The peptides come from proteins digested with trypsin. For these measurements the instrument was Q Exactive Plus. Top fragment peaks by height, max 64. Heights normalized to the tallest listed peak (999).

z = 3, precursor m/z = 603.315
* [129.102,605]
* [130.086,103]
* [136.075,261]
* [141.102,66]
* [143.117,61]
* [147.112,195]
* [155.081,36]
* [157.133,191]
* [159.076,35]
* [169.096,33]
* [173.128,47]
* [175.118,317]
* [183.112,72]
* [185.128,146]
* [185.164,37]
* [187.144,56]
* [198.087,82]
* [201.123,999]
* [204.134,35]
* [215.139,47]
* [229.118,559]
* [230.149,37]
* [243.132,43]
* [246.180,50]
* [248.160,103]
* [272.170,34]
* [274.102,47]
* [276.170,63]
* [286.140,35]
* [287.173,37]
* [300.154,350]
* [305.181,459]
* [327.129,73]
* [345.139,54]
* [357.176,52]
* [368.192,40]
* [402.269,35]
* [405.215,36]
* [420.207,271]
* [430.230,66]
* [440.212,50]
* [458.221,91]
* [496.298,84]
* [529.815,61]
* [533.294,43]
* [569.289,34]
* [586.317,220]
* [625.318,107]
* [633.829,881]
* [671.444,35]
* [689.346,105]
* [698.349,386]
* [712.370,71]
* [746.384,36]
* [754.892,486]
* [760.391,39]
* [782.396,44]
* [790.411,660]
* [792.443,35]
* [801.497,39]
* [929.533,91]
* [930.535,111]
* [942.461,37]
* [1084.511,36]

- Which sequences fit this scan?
  DLALEPARTESEALHR
Certainty: 99%

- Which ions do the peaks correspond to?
  a2 at 201.123, y11 2+ at 633.829, y14 2+ at 790.411, b2 at 229.118, y13 2+ at 754.892, y12 2+ at 698.349, b3 at 300.154, y1 at 175.118, LA-CO internal at 157.133, LA internal at 185.128, y11-NH3 2+ at 625.318, y12-H2O 2+ at 689.346, y4 at 496.298, y6 at 712.370, PA-CO internal at 141.102, LE-CO internal at 215.139, LE internal at 243.132, y8 at 942.461, y13-NH3 2+ at 746.384, PA internal at 169.096

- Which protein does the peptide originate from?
  Glycine cleavage system P protein (GDCP, B7G5Z8), residues 78 to 93.

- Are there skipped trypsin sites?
  1, C-terminal to R8.

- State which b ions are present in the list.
  b2 and b3.